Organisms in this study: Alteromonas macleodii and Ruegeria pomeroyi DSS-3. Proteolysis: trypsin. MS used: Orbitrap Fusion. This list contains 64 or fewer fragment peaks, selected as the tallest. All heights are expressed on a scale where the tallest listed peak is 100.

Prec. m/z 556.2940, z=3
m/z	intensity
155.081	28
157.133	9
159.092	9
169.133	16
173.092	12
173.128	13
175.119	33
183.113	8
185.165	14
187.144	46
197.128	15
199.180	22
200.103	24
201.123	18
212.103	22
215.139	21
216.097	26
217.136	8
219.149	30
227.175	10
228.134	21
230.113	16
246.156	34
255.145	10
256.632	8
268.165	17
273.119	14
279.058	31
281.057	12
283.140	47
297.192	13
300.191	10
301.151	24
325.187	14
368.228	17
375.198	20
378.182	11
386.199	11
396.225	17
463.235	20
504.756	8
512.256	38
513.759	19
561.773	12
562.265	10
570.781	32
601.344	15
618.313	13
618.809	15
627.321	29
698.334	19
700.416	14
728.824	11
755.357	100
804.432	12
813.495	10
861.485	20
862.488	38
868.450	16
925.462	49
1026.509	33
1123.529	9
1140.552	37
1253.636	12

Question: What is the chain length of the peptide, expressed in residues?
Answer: 16 residues.

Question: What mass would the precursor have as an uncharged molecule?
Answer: With 1.00728 as the proton mass, (m/z − 1.00728) × 3 = 1665.860 Da.

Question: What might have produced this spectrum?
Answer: AGATIINTGIGWHEAR - almost certain, 98%

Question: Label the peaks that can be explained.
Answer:
755.357: y6
925.462: y8
283.140: b4-H2O
187.144: internal-TI-CO
512.256: y4
1140.552: y10
246.156: y2
1026.509: y9
175.119: y1
570.781: y10²⁺
627.321: y11²⁺
155.081: internal-AT-H2O
216.097: internal-NT
200.103: b3
301.151: b4
212.103: internal-GAT-H2O
199.180: internal-II-CO
215.139: internal-TI
228.134: internal-IN
463.235: y8²⁺
375.198: y3
513.759: y9²⁺
698.334: y5
396.225: b5-H2O
230.113: internal-GAT
197.128: internal-TI-H2O
618.809: y11-NH3²⁺
273.119: internal-NTG
618.313: y11-H2O²⁺
173.092: internal-AT
561.773: y10-H2O²⁺
1253.636: y11
378.182: y6²⁺
562.265: y10-NH3²⁺
227.175: internal-II
159.092: immonium W
1123.529: y10-NH3
504.756: y9-H2O²⁺
256.632: y4²⁺